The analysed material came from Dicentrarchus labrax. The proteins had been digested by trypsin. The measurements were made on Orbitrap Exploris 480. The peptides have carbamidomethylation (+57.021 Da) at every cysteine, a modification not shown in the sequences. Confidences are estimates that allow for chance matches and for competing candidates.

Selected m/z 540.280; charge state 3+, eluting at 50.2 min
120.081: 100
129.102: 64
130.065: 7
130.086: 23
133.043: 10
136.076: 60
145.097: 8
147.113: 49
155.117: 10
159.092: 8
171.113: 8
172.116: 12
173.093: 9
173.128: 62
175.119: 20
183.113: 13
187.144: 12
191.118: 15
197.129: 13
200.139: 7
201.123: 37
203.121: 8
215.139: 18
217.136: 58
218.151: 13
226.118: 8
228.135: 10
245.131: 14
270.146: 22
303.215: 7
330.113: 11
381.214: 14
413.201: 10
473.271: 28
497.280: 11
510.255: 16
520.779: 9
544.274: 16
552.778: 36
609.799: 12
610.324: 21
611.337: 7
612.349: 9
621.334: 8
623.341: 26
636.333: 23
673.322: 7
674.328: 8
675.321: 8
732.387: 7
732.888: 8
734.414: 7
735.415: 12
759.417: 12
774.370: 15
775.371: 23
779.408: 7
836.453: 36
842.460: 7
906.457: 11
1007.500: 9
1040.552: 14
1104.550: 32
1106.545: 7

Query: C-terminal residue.
Lysine, K.

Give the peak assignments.
147.113 y1 | 612.349 y5 | 759.417 y6 | 906.457 y7 | 1104.550 y9 | 552.778 y9++ | 609.799 y10++ | 201.123 b2 | 1007.500 b9 | 129.102 y1-H2O | 130.086 y1-NH3 | 1040.552 y9-CH4SO | 520.779 y9-CH4SO++ | 544.274 y9-NH3++ | 183.113 b2-H2O | 270.146 b3-H2O | 173.128 a2 | 120.081 immonium F

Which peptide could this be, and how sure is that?
LSSLNPTM[+15.9949]FTHNLK (almost certain)

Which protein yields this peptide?
LRRCT domain-containing protein (LOC127367923, A0A8P4KNU1), residues 212 to 225.